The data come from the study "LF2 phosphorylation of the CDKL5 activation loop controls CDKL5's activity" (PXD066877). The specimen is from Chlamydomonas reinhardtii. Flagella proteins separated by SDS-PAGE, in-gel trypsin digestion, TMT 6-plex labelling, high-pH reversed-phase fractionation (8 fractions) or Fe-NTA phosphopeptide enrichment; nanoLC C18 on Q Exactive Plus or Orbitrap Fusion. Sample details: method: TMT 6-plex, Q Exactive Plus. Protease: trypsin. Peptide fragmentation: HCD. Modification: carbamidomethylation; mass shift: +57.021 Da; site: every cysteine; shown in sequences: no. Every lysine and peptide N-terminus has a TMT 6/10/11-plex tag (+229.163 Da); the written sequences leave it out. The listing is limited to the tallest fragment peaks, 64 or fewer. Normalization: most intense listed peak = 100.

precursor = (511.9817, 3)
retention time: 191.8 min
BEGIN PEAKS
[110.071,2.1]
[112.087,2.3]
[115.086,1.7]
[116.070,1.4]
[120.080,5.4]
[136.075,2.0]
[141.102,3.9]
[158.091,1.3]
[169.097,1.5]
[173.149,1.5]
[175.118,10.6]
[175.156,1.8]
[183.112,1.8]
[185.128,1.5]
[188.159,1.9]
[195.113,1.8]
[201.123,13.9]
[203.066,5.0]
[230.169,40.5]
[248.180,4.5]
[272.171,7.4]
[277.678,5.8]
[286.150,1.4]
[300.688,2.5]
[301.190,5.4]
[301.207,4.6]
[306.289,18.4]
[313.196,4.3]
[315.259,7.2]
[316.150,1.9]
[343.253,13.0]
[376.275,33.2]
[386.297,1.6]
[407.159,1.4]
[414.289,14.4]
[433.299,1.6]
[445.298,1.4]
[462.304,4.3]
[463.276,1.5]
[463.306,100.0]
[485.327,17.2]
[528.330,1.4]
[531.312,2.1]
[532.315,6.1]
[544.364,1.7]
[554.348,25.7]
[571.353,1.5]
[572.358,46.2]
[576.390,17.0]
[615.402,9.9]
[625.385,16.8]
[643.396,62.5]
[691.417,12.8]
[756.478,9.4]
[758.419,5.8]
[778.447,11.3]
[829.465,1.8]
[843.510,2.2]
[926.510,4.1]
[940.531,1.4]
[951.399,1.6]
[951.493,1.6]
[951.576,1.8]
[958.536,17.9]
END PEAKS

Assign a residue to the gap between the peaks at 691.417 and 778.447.
Observed difference: 87.030. Matching residue: serine (S). Residue mass: 87.032.

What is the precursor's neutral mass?
By the relation M = (m/z − 1.00728) × 3, M is 1532.923 Da.

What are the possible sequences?
IAASALSDISK [0.99]

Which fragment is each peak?
y1 376.275 | y2 463.306 | y3 576.390 | y4 691.417 | y5 778.447 | b1 343.253 | b2 414.289 | b3 485.327 | b4 572.358 | b5 643.396 | b6 756.478 | b7 843.510 | b8 958.536 | y2-H2O 445.298 | b4-H2O 554.348 | b5-H2O 625.385 | b8-H2O 940.531 | a1 315.259 | a2 386.297 | a4 544.364 | a5 615.402 | internal LS-H2O 183.112 | internal AL 185.128 | internal LS 201.123 | internal SD 203.066 | internal LSD 316.150 | tag ion 230.169

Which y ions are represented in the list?
y1, y2, y3, y4 and y5.